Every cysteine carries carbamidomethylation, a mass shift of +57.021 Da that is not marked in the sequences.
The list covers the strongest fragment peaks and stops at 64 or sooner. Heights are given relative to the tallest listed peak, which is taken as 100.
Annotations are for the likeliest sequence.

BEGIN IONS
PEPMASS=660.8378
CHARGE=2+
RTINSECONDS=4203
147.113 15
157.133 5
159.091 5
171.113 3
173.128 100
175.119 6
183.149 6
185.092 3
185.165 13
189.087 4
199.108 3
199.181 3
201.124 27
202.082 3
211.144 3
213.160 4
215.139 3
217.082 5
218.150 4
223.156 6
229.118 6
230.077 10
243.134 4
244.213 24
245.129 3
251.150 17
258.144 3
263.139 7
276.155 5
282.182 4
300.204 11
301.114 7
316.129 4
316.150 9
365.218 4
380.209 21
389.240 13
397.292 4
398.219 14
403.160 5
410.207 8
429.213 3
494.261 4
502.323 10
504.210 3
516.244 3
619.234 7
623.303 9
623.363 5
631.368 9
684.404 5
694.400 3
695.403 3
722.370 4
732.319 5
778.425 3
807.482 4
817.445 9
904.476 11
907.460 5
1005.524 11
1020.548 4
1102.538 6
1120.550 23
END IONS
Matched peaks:
147.113  y1
159.091  W immonium
173.128  a2
189.087  internal TS
201.124  b2
215.139  internal EI-CO
217.082  internal DT
229.118  internal LD
243.134  internal EI
258.144  y2-H2O
276.155  y2
316.129  internal WE
316.150  b3
389.240  y3
403.160  internal SWE
429.213  internal WEI
494.261  y8-H2O++
502.323  y4
504.210  internal TSWE
516.244  internal SWEI
631.368  y5
817.445  y6
904.476  y7
1005.524  y8
1102.538  y9-H2O
1120.550  y9
Interpretation: SLDTSWEILEK
Estimated probability: 0.99
Mods: none
Chemical formula: C59H93N13O21
Calculated monoisotopic mass: 1319.6609 Da
Precursor mass error: +0.1 ppm
Explained intensity: 54%
Protein match: Translation initiation factor eIF2B subunit epsilon (EHI_131020, C4LXH0)
Location: 520-530
Organism: Entamoeba histolytica
Residues whose order the peaks leave open: S1-L2

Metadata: The sample material stems from Entamoeba histolytica HM-1:IMSS. Sample conditions: strain: HM-1:IMSS; material: trophozoites; genotype: HA-EhRacM overexpression; treatment: DSP crosslinking; medium: BIS medium; extract: anti-HA co-immunoprecipitation eluate. The digesting enzyme was trypsin. Measured on Orbitrap Fusion Lumos.